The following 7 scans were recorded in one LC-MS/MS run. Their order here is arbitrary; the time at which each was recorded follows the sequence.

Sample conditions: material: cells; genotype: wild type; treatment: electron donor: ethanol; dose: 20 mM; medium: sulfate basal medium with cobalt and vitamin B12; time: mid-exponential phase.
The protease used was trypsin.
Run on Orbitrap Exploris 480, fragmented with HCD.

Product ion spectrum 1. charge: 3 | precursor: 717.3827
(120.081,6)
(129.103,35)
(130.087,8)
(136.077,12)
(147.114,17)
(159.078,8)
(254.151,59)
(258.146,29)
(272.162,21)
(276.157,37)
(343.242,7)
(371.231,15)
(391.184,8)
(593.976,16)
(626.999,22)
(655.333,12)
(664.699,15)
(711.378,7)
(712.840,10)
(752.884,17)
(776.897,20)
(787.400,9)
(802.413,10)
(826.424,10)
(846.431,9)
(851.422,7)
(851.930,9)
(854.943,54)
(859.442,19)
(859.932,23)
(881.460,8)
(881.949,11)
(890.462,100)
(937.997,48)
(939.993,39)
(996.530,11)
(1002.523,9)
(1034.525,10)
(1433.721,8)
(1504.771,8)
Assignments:
y(1) 147.114
y(2) 276.157
y(3) 391.184
y(11)²⁺ 655.333
y(13)²⁺ 776.897
y(14)²⁺ 826.424
y(15)²⁺ 854.943
y(16)²⁺ 890.462
y(17)²⁺ 939.993
y(17)³⁺ 626.999
y(18)²⁺ 996.530
b(2) 159.078
b(3) 272.162
b(4) 371.231
b(18)²⁺ 937.997
b(19)²⁺ 1002.523
y(1)-H2O 129.103
y(1)-NH3 130.087
y(2)-H2O 258.146
y(15)-NH3²⁺ 846.431
y(16)-H2O²⁺ 881.460
y(16)-NH3²⁺ 881.949
b(3)-H2O 254.151
precursor-H2O³⁺ 711.378
Imm-F 120.081
Best match: GTLVAGVKDSQRPFGFVDEK
ID confidence: 0.99
RT: 24.2 min

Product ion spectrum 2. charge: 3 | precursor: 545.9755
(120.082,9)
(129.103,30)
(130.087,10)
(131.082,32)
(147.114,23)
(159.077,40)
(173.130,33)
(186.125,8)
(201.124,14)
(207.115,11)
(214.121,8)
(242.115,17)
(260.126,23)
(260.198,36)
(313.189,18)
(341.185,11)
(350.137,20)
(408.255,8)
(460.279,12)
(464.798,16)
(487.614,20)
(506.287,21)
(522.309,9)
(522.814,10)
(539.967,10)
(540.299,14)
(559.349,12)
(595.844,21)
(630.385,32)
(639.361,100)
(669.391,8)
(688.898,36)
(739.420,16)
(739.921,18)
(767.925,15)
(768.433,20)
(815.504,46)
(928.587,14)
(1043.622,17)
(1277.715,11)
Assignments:
y(1) 147.114
y(2) 260.198
y(4) 460.279
y(5) 559.349
y(6) 630.385
y(8) 815.504
y(8)²⁺ 408.255
y(9) 928.587
y(9)²⁺ 464.798
y(10) 1043.622
y(10)²⁺ 522.309
y(11)²⁺ 595.844
y(12) 1277.715
y(12)²⁺ 639.361
y(13)²⁺ 688.898
y(14)²⁺ 739.420
y(15)²⁺ 767.925
b(2) 159.077
b(3) 260.126
y(1)-H2O 129.103
y(1)-NH3 130.087
b(3)-H2O 242.115
b(4)-H2O 341.185
a(2) 131.082
precursor-H2O³⁺ 539.967
precursor-NH3³⁺ 540.299
internal TV-CO 173.130
internal GK 186.125
internal TV 201.124
internal SFD 350.137
Imm-F 120.082
y(10)²⁺+i 522.814
y(14)²⁺+i 739.921
y(15)²⁺+i 768.433
Best match: TGTVSFDIGKAVAELK
ID confidence: 0.99
RT: 33.3 min

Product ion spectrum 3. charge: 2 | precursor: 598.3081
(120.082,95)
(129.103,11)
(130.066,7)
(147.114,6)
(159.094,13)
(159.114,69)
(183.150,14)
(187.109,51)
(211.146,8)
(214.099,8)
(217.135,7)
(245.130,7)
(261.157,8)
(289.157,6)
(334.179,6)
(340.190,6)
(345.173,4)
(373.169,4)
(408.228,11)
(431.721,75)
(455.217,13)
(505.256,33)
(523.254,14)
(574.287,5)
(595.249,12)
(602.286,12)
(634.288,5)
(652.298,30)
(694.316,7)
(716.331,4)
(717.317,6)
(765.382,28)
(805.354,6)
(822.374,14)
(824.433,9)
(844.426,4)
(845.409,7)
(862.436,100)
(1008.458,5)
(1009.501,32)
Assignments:
y(1) 147.114
y(2) 261.157
y(3) 408.228
y(4) 523.254
y(5) 652.298
y(6) 765.382
y(7) 862.436
y(7)²⁺ 431.721
y(8) 1009.501
y(8)²⁺ 505.256
b(2) 187.109
b(3) 334.179
y(1)-H2O 129.103
y(5)-H2O 634.288
y(7)-H2O 844.426
y(7)-NH3 845.409
a(2) 159.114
internal PI-CO 183.150
internal PI 211.146
internal FP-CO 217.135
internal FP 245.130
internal PIE 340.190
internal PIED 455.217
internal PIEDF 602.286
internal PIEDFN 716.331
Imm-F 120.082
Best match: SVFPIEDFNK
ID confidence: 0.99
RT: 30.4 min

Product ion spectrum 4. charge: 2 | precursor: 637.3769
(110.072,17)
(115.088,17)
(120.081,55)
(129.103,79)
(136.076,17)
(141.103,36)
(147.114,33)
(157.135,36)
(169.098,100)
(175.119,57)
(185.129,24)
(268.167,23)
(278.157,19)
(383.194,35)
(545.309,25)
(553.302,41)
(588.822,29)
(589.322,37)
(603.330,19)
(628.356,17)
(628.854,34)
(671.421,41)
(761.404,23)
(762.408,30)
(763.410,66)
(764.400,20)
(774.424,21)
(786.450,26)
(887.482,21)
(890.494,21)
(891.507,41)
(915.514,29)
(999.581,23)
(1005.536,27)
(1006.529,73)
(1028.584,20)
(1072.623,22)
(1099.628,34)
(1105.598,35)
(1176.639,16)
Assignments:
y(1) 175.119
y(6) 671.421
y(7) 786.450
y(9)²⁺ 545.309
b(2) 185.129
b(5) 603.330
b(8) 915.514
b(9) 1028.584
b(10) 1099.628
a(2) 157.135
precursor-NH3²⁺ 628.854
Imm-F 120.081
Best match: ALFRDQLALAR
ID confidence: 0.99
RT: 24.5 min

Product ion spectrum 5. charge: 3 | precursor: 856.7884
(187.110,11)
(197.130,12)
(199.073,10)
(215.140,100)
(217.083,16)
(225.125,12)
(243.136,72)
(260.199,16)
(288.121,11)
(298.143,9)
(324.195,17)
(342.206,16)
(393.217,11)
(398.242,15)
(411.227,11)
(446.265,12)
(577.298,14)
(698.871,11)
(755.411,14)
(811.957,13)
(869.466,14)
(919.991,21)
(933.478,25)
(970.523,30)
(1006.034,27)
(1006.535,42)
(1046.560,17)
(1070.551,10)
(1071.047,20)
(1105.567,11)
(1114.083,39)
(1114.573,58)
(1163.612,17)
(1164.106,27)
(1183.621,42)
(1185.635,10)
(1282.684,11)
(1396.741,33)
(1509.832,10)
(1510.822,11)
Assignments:
y(2) 260.199
y(4) 446.265
y(5) 577.298
y(8) 933.478
y(9) 1046.560
y(10) 1183.621
y(11) 1282.684
y(12) 1396.741
y(12)²⁺ 698.871
y(13) 1509.832
y(13)²⁺ 755.411
y(14)²⁺ 811.957
y(15)²⁺ 869.466
y(16)²⁺ 919.991
y(17)²⁺ 970.523
y(18)²⁺ 1006.034
y(19)²⁺ 1070.551
y(20)²⁺ 1114.083
y(21)²⁺ 1163.612
b(2) 243.136
b(3) 342.206
y(20)-NH3²⁺ 1105.567
b(2)-H2O 225.125
b(3)-H2O 324.195
b(4)-H2O 411.227
a(2) 215.140
internal VS 187.110
internal SE-H2O 199.073
internal SE 217.083
internal SEA 288.121
y(18)²⁺+i 1006.535
y(19)²⁺+i 1071.047
y(21)²⁺+i 1164.106
y(13)+i 1510.822
Best match: EIVSEATTDLINVHINEIMGELK
ID confidence: 0.99
RT: 45.4 min

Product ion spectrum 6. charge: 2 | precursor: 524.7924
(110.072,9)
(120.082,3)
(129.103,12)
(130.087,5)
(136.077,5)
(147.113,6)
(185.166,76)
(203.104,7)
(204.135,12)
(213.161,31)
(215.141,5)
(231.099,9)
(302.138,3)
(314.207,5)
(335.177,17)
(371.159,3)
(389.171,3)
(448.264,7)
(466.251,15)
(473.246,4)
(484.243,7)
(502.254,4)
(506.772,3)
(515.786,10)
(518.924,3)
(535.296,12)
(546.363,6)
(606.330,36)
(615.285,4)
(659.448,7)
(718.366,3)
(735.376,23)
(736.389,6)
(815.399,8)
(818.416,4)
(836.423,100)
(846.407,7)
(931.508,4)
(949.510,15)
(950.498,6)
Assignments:
y(1) 147.113
y(2) 204.135
y(3) 335.177
y(4) 448.264
y(5) 535.296
y(6) 606.330
y(7) 735.376
y(8) 836.423
y(9) 949.510
b(2) 213.161
b(3) 314.207
y(1)-H2O 129.103
y(1)-NH3 130.087
y(8)-H2O 818.416
y(9)-H2O²⁺ 466.251
a(2) 185.166
precursor-H2O²⁺ 515.786
internal TE-CO 203.104
internal LT 215.141
internal TE 231.099
internal TEA 302.138
internal TEAS 389.171
Best match: VLTEASLMGK
ID confidence: 0.99
RT: 22.6 min

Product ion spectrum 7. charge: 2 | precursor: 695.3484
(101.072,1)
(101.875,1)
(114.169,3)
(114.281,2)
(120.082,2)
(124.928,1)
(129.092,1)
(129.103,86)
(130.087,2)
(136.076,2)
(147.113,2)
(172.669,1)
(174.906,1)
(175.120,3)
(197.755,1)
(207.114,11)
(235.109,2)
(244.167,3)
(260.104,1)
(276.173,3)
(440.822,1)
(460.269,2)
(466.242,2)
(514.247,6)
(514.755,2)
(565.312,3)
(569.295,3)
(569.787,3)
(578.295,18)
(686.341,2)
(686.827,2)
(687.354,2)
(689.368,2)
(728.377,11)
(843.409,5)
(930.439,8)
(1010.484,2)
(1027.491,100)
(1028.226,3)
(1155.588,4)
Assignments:
y(1) 175.120
y(3) 466.242
y(4) 565.312
y(5) 728.377
y(6) 843.409
y(7) 930.439
y(8) 1027.491
y(8)²⁺ 514.247
y(9) 1155.588
y(9)²⁺ 578.295
b(2) 235.109
y(9)-H2O²⁺ 569.295
y(9)-NH3²⁺ 569.787
a(2) 207.114
precursor-H2O²⁺ 686.341
precursor-NH3²⁺ 686.827
internal FK 276.173
Imm-Q 101.072
Imm-F 120.082
Imm-Y 136.076
Best match: SFKPSDYVQYR
ID confidence: 0.99
RT: 21.8 min